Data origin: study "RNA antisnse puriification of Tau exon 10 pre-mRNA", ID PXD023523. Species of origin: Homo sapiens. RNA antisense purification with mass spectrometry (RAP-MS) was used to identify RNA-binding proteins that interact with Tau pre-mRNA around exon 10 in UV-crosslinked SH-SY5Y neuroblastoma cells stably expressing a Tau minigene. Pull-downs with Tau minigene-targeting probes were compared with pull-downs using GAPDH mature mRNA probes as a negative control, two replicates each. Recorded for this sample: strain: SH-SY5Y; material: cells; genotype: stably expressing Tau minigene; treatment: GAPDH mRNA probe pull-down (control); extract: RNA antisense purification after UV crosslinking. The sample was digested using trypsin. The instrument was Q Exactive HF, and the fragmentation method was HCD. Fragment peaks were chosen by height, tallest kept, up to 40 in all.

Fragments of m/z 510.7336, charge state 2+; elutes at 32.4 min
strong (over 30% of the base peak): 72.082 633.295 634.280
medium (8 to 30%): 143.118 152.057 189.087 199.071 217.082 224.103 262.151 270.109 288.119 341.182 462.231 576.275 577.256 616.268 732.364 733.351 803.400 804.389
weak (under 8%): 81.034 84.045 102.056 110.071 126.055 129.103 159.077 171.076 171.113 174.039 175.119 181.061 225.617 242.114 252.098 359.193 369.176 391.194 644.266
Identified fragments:
84.05  imm(E-H2O)
102.06  a1
129.10  y1-H2O
189.09  a2
199.07  b2-H2O
217.08  b2
270.11  b3-H2O
288.12  b3
733.35  y6
804.39  y7
Peptide: ESAR[Deamidated]QDEGK
ID confidence: 20%
Close rivals: SEAGDSVEAR [10%]
Measured neutral mass: 1019.453 Da